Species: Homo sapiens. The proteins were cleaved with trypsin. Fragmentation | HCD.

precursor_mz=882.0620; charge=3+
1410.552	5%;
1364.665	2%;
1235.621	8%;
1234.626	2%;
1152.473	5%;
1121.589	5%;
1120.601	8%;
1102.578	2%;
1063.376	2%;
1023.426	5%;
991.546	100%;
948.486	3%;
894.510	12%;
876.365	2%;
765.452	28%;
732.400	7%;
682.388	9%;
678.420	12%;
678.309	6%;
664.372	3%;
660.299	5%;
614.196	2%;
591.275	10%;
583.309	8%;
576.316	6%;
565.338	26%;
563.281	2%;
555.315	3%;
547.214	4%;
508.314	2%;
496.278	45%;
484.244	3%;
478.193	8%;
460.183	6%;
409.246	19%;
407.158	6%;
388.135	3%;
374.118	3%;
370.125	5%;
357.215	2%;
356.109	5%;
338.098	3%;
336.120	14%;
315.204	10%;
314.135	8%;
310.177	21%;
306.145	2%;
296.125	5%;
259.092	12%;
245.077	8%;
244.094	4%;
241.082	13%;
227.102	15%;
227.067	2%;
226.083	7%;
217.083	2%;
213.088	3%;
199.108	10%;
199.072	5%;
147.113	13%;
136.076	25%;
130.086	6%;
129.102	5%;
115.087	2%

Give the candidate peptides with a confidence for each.
AAYGDLSSEEEEENEPESLGVVYK [secure, 99%]

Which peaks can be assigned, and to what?
y9 991.546, y9++ 496.278, y7 765.452, y5 565.338, imm(Y) 136.076, y2 310.177, y3 409.246, EP internal 227.102, YGD internal 336.120, EE-H2O internal 241.082, y1 147.113, y6 678.420, EE internal 259.092, EP-CO internal 199.108, b6 591.275, y10 1120.601, PESLGV internal 583.309, b5 478.193, PES internal 314.135, EN-H2O internal 226.083, y1-NH3 130.086, AYGD internal 407.158, b7 678.309, b5-H2O 460.183, SE-H2O internal 199.072, b7-H2O 660.299, PES-H2O internal 296.125, EEE-H2O internal 370.125, y1-H2O 129.102, b10 1023.426, b11 1152.473, b13 1410.552, EN internal 244.094, PESLG internal 484.244, EEE internal 388.135, b3 306.145, y4 508.314, a6 563.281, b9-H2O 876.365, y11 1234.626, SLGV internal 357.215, SE internal 217.083, y10-H2O 1102.578, a2 115.087

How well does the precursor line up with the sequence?
The computed m/z is 882.0643; the error is therefore -2.6 ppm.

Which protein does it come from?
E3 ubiquitin-protein ligase RNF113A (RNF113A, O15541), residues 78 to 101.